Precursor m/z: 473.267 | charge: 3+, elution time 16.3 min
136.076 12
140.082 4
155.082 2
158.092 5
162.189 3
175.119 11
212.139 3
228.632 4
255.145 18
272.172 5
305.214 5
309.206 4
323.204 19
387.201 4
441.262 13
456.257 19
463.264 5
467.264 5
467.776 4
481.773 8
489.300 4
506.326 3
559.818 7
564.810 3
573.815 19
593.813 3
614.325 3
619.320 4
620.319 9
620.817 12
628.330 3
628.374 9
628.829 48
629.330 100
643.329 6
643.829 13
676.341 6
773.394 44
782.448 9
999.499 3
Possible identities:
1. [TMTpro]-PSRPGYPSPR: 99%
Modified residues: a TMTpro tag on the N-terminus
Formula: C57[13C]7H101N17[15N]2O17
Calculated monoisotopic mass: 1416.7798 Da
Cleavages seen: 7 of 9
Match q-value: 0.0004
Protein match: Focal adhesion kinase 1 (Ptk2, P34152)
Protein positions: 715-724
Species: Mus musculus
Observed mass: 1416.779 Da
Order not shown by the fragments: P1-S2, P7-S8
Fragment assignments: 136.08 imm Y | 155.08 internal-PG | 158.09 y1-NH3 | 175.12 y1 | 228.63 y4^2+ | 255.15 y2-NH3 | 272.17 y2 | 305.21 cleaved tag | 323.20 b3^2+ | 387.20 y7^2+ | 456.26 y4 | 467.26 precursor-H2O^3+ | 481.77 b6^2+ | 489.30 b2 | 564.81 b8-H2O^2+ | 573.82 b8^2+ | 619.32 y5 | 628.37 b3-NH3 | 676.34 y6 | 773.39 y7 | 782.45 b5-NH3 | 999.50 y9-NH3

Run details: Organism: Mus musculus. Conditions of this sample: extract: streptavidin-enriched biotinylated proteins; fraction: fraction 9. Protease for the digest: trypsin. Fragmentation was carried out by HCD.